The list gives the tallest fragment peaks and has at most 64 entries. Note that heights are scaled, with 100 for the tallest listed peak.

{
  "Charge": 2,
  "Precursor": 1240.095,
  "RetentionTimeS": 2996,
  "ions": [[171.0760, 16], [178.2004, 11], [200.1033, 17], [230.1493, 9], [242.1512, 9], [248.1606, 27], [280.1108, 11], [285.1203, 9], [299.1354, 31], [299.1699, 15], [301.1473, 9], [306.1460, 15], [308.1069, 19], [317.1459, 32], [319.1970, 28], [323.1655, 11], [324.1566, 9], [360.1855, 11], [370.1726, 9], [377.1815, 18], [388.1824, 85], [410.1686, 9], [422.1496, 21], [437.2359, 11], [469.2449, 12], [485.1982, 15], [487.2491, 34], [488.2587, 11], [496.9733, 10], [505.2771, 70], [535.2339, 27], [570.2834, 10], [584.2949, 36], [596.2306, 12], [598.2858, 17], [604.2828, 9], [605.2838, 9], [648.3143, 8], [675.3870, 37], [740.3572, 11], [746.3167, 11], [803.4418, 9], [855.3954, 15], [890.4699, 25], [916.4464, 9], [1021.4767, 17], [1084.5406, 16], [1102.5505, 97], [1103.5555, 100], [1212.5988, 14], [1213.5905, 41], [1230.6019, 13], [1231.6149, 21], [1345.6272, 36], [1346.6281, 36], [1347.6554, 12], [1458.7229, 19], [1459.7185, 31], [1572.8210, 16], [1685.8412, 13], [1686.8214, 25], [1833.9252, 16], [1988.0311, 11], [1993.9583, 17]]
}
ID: STQAVC(+57.02)FNLLDQPDSQGIWATK, probability 99%
Bonds covered: 14 of 21
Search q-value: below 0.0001
Protein's organism: Saccharomyces cerevisiae
Neutral mass: 2478.175 Da
Residues whose order the peaks leave open: S1-Q3, C6-F7, N8-L9, P13-D14, G17-I18, T21-K22
Peak labels: 171.08 (b2-H2O), 200.10 (int QA), 230.15 (y2-H2O), 248.16 (y2), 280.11 (int C(+57.02)F-CO), 299.14 (b3-H2O), 299.17 (int QAV), 308.11 (int C(+57.02)F), 317.15 (b3), 319.20 (y3), 360.19 (a4), 370.17 (b4-H2O), 388.18 (b4), 422.15 (int C(+57.02)FN), 469.24 (b5-H2O), 485.20 (int PDSQG), 487.25 (b5), 505.28 (y4), 535.23 (int C(+57.02)FNL), 598.29 (int PDSQGI), 675.39 (y6), 803.44 (y7), 890.47 (y8), 1021.48 (b9), 1084.54 (y10-H2O), 1102.55 (y10), 1103.56 (y10 iso1), 1212.60 (y11-H2O), 1213.59 (y11-NH3), 1230.60 (y11), 1345.63 (y12), 1346.63 (y12 iso1), 1458.72 (y13), 1459.72 (y13 iso1), 1685.84 (y15)

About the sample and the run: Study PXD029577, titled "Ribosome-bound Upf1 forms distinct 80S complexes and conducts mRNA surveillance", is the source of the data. Sampled organism(s): Saccharomyces cerevisiae. Sample conditions: method: Orbitrap Fusion Lumos, C-terminal FLAG tag dataset. Protease for the digest: trypsin.